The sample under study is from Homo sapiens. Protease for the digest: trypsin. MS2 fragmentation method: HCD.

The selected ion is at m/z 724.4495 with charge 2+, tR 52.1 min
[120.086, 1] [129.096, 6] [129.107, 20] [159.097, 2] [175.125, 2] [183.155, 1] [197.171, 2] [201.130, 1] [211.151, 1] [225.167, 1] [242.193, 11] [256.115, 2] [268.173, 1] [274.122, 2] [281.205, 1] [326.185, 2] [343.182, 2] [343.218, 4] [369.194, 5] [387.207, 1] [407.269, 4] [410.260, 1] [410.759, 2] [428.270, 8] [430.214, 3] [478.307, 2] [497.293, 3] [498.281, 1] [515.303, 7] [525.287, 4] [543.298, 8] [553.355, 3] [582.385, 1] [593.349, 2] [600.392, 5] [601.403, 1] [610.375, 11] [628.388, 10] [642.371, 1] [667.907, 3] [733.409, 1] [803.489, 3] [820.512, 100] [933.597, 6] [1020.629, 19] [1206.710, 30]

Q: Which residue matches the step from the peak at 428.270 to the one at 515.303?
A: The gap is 87.033, which matches serine (S), residue mass 87.032.

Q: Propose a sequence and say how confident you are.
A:
#1 LKWSIPLGPIPAR: very strong

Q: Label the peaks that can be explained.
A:
ion	m/z
internal WS	274.12
y_3-NH3	326.19
internal WSI-H2O	369.19
internal WSI	387.21
b_3-H2O	410.26
y_8++	410.76
b_3	428.27
internal PLGPI	478.31
b_4-H2O	497.29
b_4-NH3	498.28
b_4	515.30
y_5	553.36
y_6-NH3	593.35
a_5	600.39
y_6	610.38
b_5	628.39
y_12++	667.91
y_8-NH3	803.49
y_8	820.51
y_9	933.60
y_10	1020.63
y_11	1206.71